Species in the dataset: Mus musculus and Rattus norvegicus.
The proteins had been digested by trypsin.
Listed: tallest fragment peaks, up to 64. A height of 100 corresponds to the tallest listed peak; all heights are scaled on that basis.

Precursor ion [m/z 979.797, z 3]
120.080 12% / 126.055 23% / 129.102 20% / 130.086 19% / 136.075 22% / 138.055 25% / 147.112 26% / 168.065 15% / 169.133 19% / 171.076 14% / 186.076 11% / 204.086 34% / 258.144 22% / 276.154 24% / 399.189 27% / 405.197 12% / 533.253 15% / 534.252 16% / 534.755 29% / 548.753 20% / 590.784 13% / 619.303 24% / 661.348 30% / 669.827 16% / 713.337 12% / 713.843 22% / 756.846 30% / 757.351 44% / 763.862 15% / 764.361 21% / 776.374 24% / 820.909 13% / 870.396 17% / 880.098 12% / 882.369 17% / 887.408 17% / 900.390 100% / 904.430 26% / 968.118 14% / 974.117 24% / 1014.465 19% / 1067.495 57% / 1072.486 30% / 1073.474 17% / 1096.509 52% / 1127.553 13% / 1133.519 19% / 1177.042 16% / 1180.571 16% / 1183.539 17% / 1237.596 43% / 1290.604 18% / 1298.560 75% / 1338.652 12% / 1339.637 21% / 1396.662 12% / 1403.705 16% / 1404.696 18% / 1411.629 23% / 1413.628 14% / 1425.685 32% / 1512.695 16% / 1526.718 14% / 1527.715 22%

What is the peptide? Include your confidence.
[Gln->pyro-Glu]-QGFPDRESPVSDLTSTGLYQDKQEEK, probability 0.99

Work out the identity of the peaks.
120.080: immonium F
129.102: y1-18
130.086: y1-17
136.075: immonium Y
147.112: y1
258.144: y2-18
276.154: y2
399.189: PVSD internal
405.197: y3
533.253: y4
534.252: y8^2
548.753: b10^2
590.784: y9^2
619.303: y10^2
661.348: y5
669.827: y11^2
713.337: y12^2
756.846: b14^2
757.351: b14^2 isotope
763.862: y13^2
764.361: y13^2 isotope
776.374: y6
870.396: b17-18^2
882.369: b8-18
887.408: y7-17
900.390: b8
904.430: y7
974.117: precursor-17^3
1067.495: y8
1072.486: b20-18^2
1096.509: b10
1180.571: y9
1183.539: b11
1237.596: y10
1298.560: b12
1338.652: y11
1411.629: b13
1425.685: y12
1512.695: b14
1526.718: y13
1527.715: y13 isotope